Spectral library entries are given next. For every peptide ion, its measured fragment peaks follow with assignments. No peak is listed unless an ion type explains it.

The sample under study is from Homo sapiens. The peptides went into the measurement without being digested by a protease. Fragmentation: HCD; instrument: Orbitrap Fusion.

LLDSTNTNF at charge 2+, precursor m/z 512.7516
86.096	99	imm(L/I)
87.055	20	imm(N)
88.039	4	imm(D)
120.081	100	imm(F)
166.086	51	y1
198.087	7	int. TN-18
199.181	52	a2
203.066	4	int. DS
216.098	18	int. TN
227.176	28	b2
229.118	5	int. LD
263.103	7	y2-17
280.130	13	y2
342.203	13	b3
364.151	7	y3-17
381.177	9	y3
429.235	7	b4
478.193	4	y4-17
503.748	14	p-18^2
504.240	28	p-17^2
530.283	5	b5
626.315	5	b6-18
644.325	12	b6
727.363	8	b7-18
728.352	4	b7-17
745.373	11	b7
780.317	4	y7-18
781.303	7	y7-17
798.327	10	y7
841.405	7	b8-18
842.392	13	b8-17
859.415	20	b8
Match probability: 0.99

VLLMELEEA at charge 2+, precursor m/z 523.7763
84.044	42	imm(E-18)
86.096	100	imm(L/I)
90.055	31	y1
102.055	37	imm(E)
104.053	35	imm(M)
185.165	21	a2
201.087	47	y2-18
213.160	26	b2
219.098	15	y2
326.244	11	b3
330.130	5	y3-18
372.177	6	int. ELE
374.175	12	int. LME
487.259	6	int. LLME
586.328	15	b5
699.412	14	b6
828.454	23	b7
957.496	21	b8
Match probability: 0.99

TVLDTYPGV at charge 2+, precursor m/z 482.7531
86.096	24	imm(L/I)
118.086	16	y1
127.087	5	int. PG-28
136.076	17	imm(Y)
155.082	19	int. PG
173.129	61	a2
175.108	7	y2
183.113	2	b2-18
201.124	33	b2
217.082	4	int. DT
229.118	6	int. LD
237.123	4	int. TY-28
247.108	3	int. TY-18
265.118	2	int. TY
272.161	100	y3
312.156	9	int. LDT-18
314.208	4	b3
330.166	7	int. LDT
411.224	3	b4-18
429.235	4	b4
435.224	7	y4
473.749	3	p-18^2
493.229	3	int. LDTY
512.272	4	b5-18
530.282	7	b5
665.349	3	a6
675.335	19	b6-18
693.345	21	b6
764.383	18	y7
847.419	6	b8
Match probability: 0.99

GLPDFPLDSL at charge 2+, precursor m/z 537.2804
86.097	72	imm(L/I)
120.082	10	imm(F)
132.103	33	y1
143.119	44	a2
171.114	14	b2
175.073	5	int. DS-28
183.151	16	int. LP-28
185.094	7	int. PD-28
201.126	7	y2-18
203.068	8	int. DS
211.146	9	int. LP
213.089	38	int. PD
217.136	3	int. FP-28
219.136	36	y2
229.121	3	int. LD
245.131	3	int. FP
316.154	9	y3-18
326.175	22	int. LPD
334.165	6	y3
360.160	23	int. PDF
413.208	6	int. PLDS
457.214	8	int. PDFP
473.245	5	int. LPDF
502.272	23	a5
526.293	14	y5-18
530.267	69	b5
544.304	100	y5
570.299	10	int. PDFPL
685.328	18	int. PDFPLD
691.374	7	y6
740.407	7	b7
855.434	12	b8
885.445	4	y8-18
903.456	21	y8
924.458	4	b9-18
942.467	11	b9
Match probability: 0.99

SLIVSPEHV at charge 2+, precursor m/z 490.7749
84.044	3	imm(E-18)
86.096	100	imm(L/I)
110.071	39	imm(H)
118.086	6	y1
157.097	4	int. SP-28
173.128	99	a2
185.092	3	int. SP
185.165	17	int. IV-28
199.108	3	int. PE-28
201.123	69	b2
213.160	11	int. IV
227.103	4	int. PE
237.135	6	y2-18
239.114	3	int. EH-28
249.098	6	int. EH-18
255.145	39	y2
267.109	7	int. EH
314.208	34	b3
364.162	7	int. PEH
366.178	4	y3-18
381.711	3	y7-18^2
384.188	6	y3
390.716	25	y7^2
413.276	15	b4
451.194	6	int. SPEH
481.241	36	y4
500.308	4	b5
550.263	8	y5-18
568.273	76	y5
649.330	5	y6-18
667.341	83	y6
780.425	57	y7
Match probability: 0.99

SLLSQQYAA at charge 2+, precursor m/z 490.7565
84.044	42	imm(Q-17)
86.096	100	imm(L/I)
90.055	23	y1
101.071	29	imm(Q)
136.076	89	imm(Y)
161.092	36	y2
173.128	93	a2
183.113	16	b2-18
201.124	57	b2
207.113	12	int. YA-28
216.098	15	int. SQ
235.108	8	int. YA
257.125	7	int. QQ
314.208	18	b3
329.183	11	int. LSQ
344.157	10	int. SQQ
401.240	9	b4
457.242	8	int. LSQQ
511.288	7	b5-18
529.302	7	b5
657.359	31	b6
667.308	7	y6
780.393	10	y7
802.409	8	b7-18
820.423	47	b7
891.461	17	b8
Match probability: 0.99